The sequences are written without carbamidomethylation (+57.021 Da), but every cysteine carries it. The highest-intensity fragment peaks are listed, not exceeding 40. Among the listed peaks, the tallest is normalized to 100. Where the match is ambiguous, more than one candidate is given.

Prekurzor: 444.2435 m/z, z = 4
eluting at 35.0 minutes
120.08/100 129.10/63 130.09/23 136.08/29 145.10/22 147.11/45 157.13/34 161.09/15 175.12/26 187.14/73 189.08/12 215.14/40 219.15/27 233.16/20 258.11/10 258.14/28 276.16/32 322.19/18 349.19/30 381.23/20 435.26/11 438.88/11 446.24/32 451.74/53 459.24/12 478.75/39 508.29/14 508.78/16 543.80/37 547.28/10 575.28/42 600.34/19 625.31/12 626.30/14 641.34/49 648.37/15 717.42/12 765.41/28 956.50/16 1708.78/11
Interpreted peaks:
147.11 y(1)
276.16 y(2)
765.41 y(6)
451.74 y(7)^2
508.29 y(8)^2
543.80 y(9)^2
600.34 y(10)^2
349.19 b(3)
446.24 b(4)
575.28 b(5)
129.10 y(1)-18
130.09 y(1)-17
258.14 y(2)-18
322.19 ALH internal
120.08 immonium F
136.08 immonium Y
Leading candidate: KGYPEIALHFVKDEK (confidence 99%)
PTMs: none | Chemical formula: C83H128N20O23 | Monoisotopic mass: 1772.9461 Da | Bonds covered: 9 of 14 | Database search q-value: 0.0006 | Protein: Coatomer subunit alpha (copa-1, Q9N4H7) | Position in protein: 636-650 | Measured neutral mass: 1772.945 Da

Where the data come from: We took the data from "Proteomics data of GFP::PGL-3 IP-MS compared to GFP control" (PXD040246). The biological source of the sample is Caenorhabditis elegans. Recorded for this sample: material: embryos; treatment: heat stress (26 °C); extract: GFP-Trap immunoprecipitation. Digest: trypsin. Instrument: Orbitrap Exploris 480 (fragmentation by HCD).